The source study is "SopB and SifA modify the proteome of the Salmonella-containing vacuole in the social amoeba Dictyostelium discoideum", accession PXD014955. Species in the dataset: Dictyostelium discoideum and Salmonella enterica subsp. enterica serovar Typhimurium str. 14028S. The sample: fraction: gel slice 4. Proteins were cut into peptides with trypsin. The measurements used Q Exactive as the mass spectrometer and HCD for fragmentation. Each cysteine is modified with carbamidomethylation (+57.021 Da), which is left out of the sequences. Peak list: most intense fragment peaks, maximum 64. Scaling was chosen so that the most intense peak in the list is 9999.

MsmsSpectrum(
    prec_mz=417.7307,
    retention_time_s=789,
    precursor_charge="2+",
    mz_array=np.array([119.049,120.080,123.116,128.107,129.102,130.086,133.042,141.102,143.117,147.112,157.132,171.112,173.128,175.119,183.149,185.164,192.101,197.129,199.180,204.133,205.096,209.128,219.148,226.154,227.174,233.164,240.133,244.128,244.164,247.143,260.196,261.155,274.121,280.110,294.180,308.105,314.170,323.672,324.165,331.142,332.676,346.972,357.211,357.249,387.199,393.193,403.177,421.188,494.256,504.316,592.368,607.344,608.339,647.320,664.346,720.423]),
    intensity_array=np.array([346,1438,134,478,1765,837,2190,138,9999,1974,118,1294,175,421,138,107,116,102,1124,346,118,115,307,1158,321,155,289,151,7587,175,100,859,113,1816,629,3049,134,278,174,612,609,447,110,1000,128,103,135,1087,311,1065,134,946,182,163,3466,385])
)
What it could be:
- GLCFLPK | very strong, 99%
Theoretical neutral mass: 833.4469 Da | Share of listed intensity explained: 80% | Backbone bonds with an ion: 5 of 6 | Protein: Coronin-A (corA, P27133) | Position in protein: 312-318 | Taxon: Dictyostelium discoideum | Measured neutral mass: 833.447 Da
Fragment assignments: 147.112 y1, 244.164 y2, 357.249 y3, 504.316 y4, 664.346 y5, 332.676 y5(2+), 171.112 b2, 331.142 b3, 129.102 y1-H2O, 130.086 y1-NH3, 226.154 y2-H2O, 647.320 y5-NH3, 324.165 y5-NH3(2+), 143.117 a2, 274.121 int LC, 280.110 int CF-CO, 308.105 int CF, 421.188 int LCF, 120.080 Imm-F, 133.042 Imm-C(cam)